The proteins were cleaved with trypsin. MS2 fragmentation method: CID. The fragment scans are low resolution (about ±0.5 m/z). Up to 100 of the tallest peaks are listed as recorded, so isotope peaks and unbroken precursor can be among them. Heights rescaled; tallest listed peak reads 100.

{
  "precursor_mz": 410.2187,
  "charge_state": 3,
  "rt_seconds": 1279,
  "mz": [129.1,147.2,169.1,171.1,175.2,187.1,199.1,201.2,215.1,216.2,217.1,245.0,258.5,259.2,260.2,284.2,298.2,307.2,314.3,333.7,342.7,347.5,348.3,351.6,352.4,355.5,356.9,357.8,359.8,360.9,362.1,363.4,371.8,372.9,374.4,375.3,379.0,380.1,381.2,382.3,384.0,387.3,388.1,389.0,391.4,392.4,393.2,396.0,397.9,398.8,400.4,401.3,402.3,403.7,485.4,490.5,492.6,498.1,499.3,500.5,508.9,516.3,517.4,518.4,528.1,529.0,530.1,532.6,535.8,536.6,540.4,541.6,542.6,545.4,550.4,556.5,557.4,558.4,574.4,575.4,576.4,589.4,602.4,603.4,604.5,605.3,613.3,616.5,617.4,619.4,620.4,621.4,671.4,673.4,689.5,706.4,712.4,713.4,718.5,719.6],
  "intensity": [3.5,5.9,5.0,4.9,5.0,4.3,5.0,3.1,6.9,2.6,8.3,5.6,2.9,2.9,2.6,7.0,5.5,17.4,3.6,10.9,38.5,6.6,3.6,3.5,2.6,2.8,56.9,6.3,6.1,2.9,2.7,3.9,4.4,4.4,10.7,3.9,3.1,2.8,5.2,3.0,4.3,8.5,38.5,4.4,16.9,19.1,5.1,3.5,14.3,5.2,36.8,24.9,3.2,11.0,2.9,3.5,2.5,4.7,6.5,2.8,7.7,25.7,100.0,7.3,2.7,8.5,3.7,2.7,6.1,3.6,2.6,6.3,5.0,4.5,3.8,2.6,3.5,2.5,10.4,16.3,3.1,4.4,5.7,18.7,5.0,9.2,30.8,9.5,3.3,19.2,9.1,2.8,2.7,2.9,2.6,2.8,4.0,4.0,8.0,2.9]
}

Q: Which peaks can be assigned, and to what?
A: 147.2 is y1 +K | 517.4 is y4 +EQI | 616.5 is y5 +V | 387.3 is b3 +KEE | 516.3 is b4 +E | 613.3 is b5 +P | 307.2 is b5++ | 712.4 is b6 +V | 356.9 is b6++ | 518.4 is y4 iso1 | 617.4 is y5 iso1

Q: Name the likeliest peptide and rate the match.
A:
  KEEEPVEQIK (99%)

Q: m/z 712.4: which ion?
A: m/z: 712.4 | Ion: b6 | Description: the first 6 residues (KEEEPV), charge 1+

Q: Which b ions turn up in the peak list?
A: b3, b4, b5 and b6.